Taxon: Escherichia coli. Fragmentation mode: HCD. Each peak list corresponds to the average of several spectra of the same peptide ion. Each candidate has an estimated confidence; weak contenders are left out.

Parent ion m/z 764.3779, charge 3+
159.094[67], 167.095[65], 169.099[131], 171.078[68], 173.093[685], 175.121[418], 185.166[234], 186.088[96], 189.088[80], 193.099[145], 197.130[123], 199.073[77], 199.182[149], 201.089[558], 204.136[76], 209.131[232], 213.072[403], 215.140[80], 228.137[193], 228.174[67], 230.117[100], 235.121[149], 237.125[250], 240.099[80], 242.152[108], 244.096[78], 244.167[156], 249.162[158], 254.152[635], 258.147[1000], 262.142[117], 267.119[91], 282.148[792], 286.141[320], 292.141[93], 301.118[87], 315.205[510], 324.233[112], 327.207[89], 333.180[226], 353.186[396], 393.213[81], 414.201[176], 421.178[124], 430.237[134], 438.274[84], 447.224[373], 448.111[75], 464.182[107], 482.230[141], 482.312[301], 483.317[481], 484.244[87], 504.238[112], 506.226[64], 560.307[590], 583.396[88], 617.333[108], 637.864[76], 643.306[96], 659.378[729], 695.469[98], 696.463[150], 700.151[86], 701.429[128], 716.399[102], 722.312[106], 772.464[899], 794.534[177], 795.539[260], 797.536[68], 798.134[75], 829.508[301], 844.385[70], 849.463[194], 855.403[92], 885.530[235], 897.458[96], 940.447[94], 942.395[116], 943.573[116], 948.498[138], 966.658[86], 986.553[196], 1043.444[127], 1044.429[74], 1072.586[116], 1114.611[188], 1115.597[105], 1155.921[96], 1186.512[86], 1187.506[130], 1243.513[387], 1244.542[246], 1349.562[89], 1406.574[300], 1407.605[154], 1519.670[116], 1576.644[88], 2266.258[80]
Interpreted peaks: 262.142: y2 +DK | 333.180: y3 +A | 167.095: y3^2 | 447.224: y4 +N | 560.307: y5 +L | 659.378: y6 +V | 772.464: y7 +I | 885.530: y8 +I | 201.089: b2 +AE | 421.178: b3 +Y(cam) | 855.403: b7 | 1243.513: b11 | 1406.574: b12 +Y | 1519.670: b13 +I | 173.093: a2 | 301.118: int NAD | 327.207: int VLN | 414.201: int LNAD
Candidates:
* AEY(cam)TPHVDTGDYIIVLNADK | confident, 99%
Mods: carbamidomethylation on Y3 | Calculated monoisotopic mass: 2290.1117 Da | Bonds covered: 11 of 19 | Taxon: Escherichia coli | Order not shown by the fragments: A1-E2, T4-V7, D8-D11, D19-K20